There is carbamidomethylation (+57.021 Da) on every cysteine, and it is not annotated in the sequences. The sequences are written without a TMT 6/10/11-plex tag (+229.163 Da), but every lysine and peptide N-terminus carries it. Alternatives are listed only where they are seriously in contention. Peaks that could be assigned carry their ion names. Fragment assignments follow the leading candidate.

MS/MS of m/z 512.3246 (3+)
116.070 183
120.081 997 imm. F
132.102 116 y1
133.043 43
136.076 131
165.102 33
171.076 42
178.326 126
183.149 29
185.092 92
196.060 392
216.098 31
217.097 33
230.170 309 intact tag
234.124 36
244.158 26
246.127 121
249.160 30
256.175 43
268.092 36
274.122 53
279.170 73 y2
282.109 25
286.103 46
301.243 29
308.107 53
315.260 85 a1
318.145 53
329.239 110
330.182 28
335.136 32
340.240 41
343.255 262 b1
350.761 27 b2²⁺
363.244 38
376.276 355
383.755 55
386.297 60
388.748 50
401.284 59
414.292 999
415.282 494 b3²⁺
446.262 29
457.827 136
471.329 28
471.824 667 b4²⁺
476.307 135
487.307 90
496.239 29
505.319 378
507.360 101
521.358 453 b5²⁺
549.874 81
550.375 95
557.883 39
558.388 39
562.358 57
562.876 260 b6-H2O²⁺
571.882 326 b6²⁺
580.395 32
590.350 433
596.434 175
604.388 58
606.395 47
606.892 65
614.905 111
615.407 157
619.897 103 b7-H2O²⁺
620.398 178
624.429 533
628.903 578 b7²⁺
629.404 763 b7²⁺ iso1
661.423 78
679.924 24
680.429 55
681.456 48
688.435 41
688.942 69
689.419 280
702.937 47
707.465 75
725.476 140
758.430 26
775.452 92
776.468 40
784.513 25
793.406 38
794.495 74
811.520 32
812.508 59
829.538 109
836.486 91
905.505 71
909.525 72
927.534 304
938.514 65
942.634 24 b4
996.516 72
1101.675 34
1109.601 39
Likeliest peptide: LKEIVTNFL
Estimated confidence: high
Also possible: none in contention
Formula: C67[13C]8H125N13[15N]2O18 | Monoisotopic mass: 1533.9536 Da | Cleavages seen: 8 of 8 | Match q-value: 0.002 | Neutral mass: 1533.952 Da | Residues the ladder does not order: none

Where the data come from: Sample: Homo sapiens. Sample conditions: material: cultured cells. Digested with trypsin. These are HCD spectra acquired on Orbitrap Fusion Lumos.